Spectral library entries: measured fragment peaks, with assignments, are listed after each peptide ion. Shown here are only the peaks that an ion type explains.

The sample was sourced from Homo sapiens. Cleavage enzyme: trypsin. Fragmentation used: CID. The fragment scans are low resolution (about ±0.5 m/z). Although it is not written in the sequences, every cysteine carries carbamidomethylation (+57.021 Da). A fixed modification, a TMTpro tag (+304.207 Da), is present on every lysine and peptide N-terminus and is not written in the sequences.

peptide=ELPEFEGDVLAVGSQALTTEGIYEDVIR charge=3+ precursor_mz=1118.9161
picco 502.5 int. 176 [y(4)]
picco 503.5 int. 52 [y(4) 13C]
picco 631.5 int. 141 [y(5)]
picco 661.0 int. 88 [b(9)++]
picco 717.8 int. 126 [b(10)++]
picco 753.2 int. 150 [b(11)++]
picco 773.7 int. 51 [b(4)]
picco 794.6 int. 999 [y(6)]
picco 795.6 int. 312 [y(6) 13C]
picco 907.7 int. 109 [y(7)]
picco 964.8 int. 491 [y(8)]
picco 965.7 int. 179 [y(8) 13C]
picco 974.5 int. 978 [b(16)++]
picco 1031.0 int. 279 [b(17)++]
picco 1081.3 int. 200 [b(18)++]
picco 1093.8 int. 342 [y(9)]
picco 1094.8 int. 145 [y(9) 13C]
picco 1194.9 int. 181 [y(10)]
picco 1196.0 int. 137 [y(10) 13C]
picco 1215.8 int. 46 [b(21)-H2O++]
picco 1221.9 int. 60 [b(8)]
picco 1295.9 int. 207 [y(11)]
picco 1296.9 int. 105 [y(11) 13C]
picco 1320.9 int. 107 [b(9)]
picco 1321.9 int. 80 [b(9) 13C]
picco 1409.1 int. 88 [y(12)]
picco 1410.0 int. 72 [y(12) 13C]
picco 1434.0 int. 185 [b(10)]
picco 1435.0 int. 135 [b(10) 13C]
picco 1480.1 int. 44 [y(13)]
picco 1505.1 int. 157 [b(11)]
picco 1506.1 int. 79 [b(11) 13C]
picco 1604.2 int. 617 [b(12)]
picco 1605.2 int. 369 [b(12) 13C]
Estimated probability: 99%

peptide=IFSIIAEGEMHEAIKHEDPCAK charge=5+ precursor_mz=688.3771
picco 390.4 int. 579 [a(1) or y(4)++]
picco 418.5 int. 50 [b(1)]
picco 451.4 int. 154 [y(1)]
picco 522.4 int. 154 [y(2)]
picco 634.5 int. 74 [b(3)-H2O]
picco 652.5 int. 90 [b(3)]
picco 725.8 int. 114 [y(13)+++]
picco 760.5 int. 94 [b(15)+++]
picco 765.6 int. 333 [b(4)]
picco 766.6 int. 142 [b(4) 13C]
picco 768.7 int. 140 [y(14)+++]
picco 779.6 int. 246 [y(4)]
picco 780.5 int. 151 [y(4) 13C]
picco 787.7 int. 534 [y(15)+++]
picco 878.7 int. 75 [b(5)]
picco 879.7 int. 51 [b(5) 13C]
picco 887.6 int. 999 [b(18)+++]
Estimated probability: 99%

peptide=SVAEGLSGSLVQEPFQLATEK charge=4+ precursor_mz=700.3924
picco 451.5 int. 387 [y(1)]
picco 452.6 int. 77 [y(1) 13C]
picco 580.5 int. 180 [y(2)]
picco 581.5 int. 61 [y(2) 13C]
picco 594.7 int. 999 [b(10)-H2O++]
picco 603.4 int. 161 [b(10)++]
picco 619.7 int. 145 [y(8)++]
picco 644.0 int. 66 [b(11)-H2O++]
picco 653.0 int. 565 [b(11)++]
picco 681.6 int. 332 [y(3)]
picco 748.2 int. 401 [y(10)++]
picco 752.6 int. 57 [y(4)]
picco 781.8 int. 244 [b(13)++]
picco 797.7 int. 463 [y(11)++]
picco 845.2 int. 105 [y(12)-H2O++]
picco 854.3 int. 82 [y(12)++]
picco 861.7 int. 92 [b(6)]
picco 1024.4 int. 92 [b(17)++]
picco 1060.0 int. 94 [b(18)++]
Estimated probability: 99%

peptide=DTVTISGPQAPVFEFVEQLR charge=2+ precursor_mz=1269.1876
picco 416.3 int. 124 [y(3)]
picco 420.3 int. 357 [b(1)]
picco 521.4 int. 240 [b(2)]
picco 545.3 int. 94 [y(4)]
picco 592.5 int. 112 [a(3)]
picco 602.5 int. 107 [b(3)-H2O]
picco 620.4 int. 476 [b(3)]
picco 703.4 int. 398 [b(4)-H2O]
picco 704.5 int. 154 [b(4)-H2O 13C]
picco 721.5 int. 428 [b(4)]
picco 722.4 int. 119 [b(4) 13C]
picco 791.5 int. 338 [y(6)]
picco 792.6 int. 102 [y(6) 13C]
picco 806.7 int. 90 [a(5)]
picco 816.6 int. 528 [b(5)-H2O]
picco 834.5 int. 667 [b(5)]
picco 835.6 int. 204 [b(5) 13C]
picco 903.6 int. 263 [b(6)-H2O]
picco 904.5 int. 155 [b(6)-H2O 13C]
picco 920.6 int. 103 [y(7)]
picco 921.6 int. 554 [b(6)]
picco 922.7 int. 250 [b(6) 13C]
picco 960.6 int. 234 [b(7)-H2O]
picco 961.7 int. 180 [b(7)-H2O 13C]
picco 978.7 int. 308 [b(7)]
picco 979.6 int. 121 [b(7) 13C]
picco 1067.7 int. 265 [y(8)]
picco 1068.6 int. 122 [y(8) 13C]
picco 1075.6 int. 104 [b(8)]
picco 1175.6 int. 140 [a(9)]
picco 1186.9 int. 90 [b(9)-NH3]
picco 1203.8 int. 409 [b(9)]
picco 1204.8 int. 260 [b(9) 13C]
picco 1245.8 int. 116 [y(10)-H2O]
picco 1334.9 int. 204 [y(11)]
picco 1471.1 int. 96 [b(12)]
picco 1560.0 int. 348 [y(13)]
picco 1617.1 int. 487 [y(14)]
picco 1618.1 int. 999 [b(13)]
picco 1619.0 int. 180 [b(13) 13C]
picco 1704.1 int. 913 [y(15)]
picco 1817.2 int. 133 [y(16)]
picco 1918.1 int. 155 [y(17)]
Estimated probability: 99%